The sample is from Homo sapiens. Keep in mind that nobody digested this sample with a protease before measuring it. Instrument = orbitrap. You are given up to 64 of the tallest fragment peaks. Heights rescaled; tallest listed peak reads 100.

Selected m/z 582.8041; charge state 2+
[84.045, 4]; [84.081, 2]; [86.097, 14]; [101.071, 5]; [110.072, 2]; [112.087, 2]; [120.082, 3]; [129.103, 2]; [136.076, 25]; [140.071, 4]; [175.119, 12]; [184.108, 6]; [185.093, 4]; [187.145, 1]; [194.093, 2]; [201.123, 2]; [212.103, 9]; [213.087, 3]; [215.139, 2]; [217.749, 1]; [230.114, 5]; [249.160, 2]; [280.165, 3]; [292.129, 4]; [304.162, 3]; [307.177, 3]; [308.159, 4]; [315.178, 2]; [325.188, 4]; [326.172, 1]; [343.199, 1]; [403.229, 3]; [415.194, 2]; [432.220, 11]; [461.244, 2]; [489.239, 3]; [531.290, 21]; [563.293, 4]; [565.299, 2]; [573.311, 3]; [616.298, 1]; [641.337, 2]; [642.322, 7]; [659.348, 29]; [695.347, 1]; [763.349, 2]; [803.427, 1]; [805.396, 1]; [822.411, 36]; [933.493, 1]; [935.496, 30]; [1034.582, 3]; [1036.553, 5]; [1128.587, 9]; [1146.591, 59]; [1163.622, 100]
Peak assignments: y1 +R 175.119, y2 +E 304.162, y3 +Q 432.220, y4 +V 531.290, y5 +Q 659.348, y6 +Y 822.411, y7 +L 935.496, y8 +T 1036.553, b2 +QT 230.114, b3 +L 343.199, y3-17 415.194, y5-18 641.337, y5-17 642.322, b2-18 212.103, b2-17 213.087, b3-18 325.188, b3-17 326.172, b4-17 489.239, a1 101.071, TL-28 internal 187.145, TL internal 215.139, YQ internal 292.129, imm(E-18) 84.045, imm(L/I) 86.097, imm(R-17) 112.087, imm(Y) 136.076
Shortlist:
1. QTLYQVQER | very strong, 99%
Modified residues: none
Intensity explained: 51%
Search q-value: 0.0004
Protein: Laminin subunit beta-2 (LAMB2, P55268)
Residues: 1637-1645
Neutral mass: 1163.594 Da